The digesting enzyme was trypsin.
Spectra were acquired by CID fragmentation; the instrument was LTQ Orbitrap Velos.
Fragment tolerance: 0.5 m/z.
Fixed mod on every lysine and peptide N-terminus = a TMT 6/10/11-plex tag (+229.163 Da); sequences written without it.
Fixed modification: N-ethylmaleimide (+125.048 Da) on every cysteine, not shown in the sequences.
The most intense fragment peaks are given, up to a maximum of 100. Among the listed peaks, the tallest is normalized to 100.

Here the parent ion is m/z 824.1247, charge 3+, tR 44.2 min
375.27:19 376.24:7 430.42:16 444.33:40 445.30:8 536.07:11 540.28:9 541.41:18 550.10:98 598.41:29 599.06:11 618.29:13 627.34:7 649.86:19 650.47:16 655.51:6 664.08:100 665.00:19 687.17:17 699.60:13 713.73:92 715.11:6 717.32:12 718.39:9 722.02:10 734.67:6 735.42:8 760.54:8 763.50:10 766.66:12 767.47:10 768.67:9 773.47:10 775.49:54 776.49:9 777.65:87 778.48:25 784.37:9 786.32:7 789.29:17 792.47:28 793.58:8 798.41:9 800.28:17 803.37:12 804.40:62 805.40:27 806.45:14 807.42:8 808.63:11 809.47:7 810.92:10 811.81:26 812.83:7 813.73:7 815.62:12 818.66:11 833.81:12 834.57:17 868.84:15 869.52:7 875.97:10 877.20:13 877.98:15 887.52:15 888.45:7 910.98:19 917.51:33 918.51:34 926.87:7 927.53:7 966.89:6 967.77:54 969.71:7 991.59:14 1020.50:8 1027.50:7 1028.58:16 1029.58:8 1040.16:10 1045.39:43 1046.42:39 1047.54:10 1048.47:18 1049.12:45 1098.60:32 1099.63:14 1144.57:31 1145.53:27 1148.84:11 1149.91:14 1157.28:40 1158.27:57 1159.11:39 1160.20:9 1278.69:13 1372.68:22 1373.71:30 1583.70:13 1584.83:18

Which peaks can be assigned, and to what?
375.27 y3 | 618.29 y5 | 717.32 y6 | 804.40 y7 | 917.51 y8 | 1045.39 y9 | 1144.57 y10 | 1372.68 y12 | 687.17 y12^2+ | 1583.70 y14 | 792.47 y14^2+ | 887.52 b4 | 444.33 b4^2+ | 1098.60 b6 | 550.10 b6^2+ | 598.41 b7^2+ | 664.08 b8^2+ | 713.73 b9^2+ | 777.65 b10^2+ | 877.98 b12^2+ | 926.87 b13^2+ | 1048.47 b15^2+ | 1148.84 b17^2+ | 786.32 y7-18 | 1027.50 y9-18 | 869.52 b4-18 | 805.40 y7 13C | 888.45 b4 13C | 1099.63 b6 13C | 1145.53 y10 13C

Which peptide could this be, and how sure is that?
GNKEPNPMVQLSVQDVTR
Chance of being right: 99%

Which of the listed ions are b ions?
b4, b6, b7, b8, b9, b10, b12, b13, b15 and b17.

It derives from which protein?
Extended synaptotagmin-1 (Esyt1, Q3U7R1), residues 485 to 502.

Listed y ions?
y3, y5, y6, y7, y8, y9, y10, y12 and y14.

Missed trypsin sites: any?
1 found, after K3.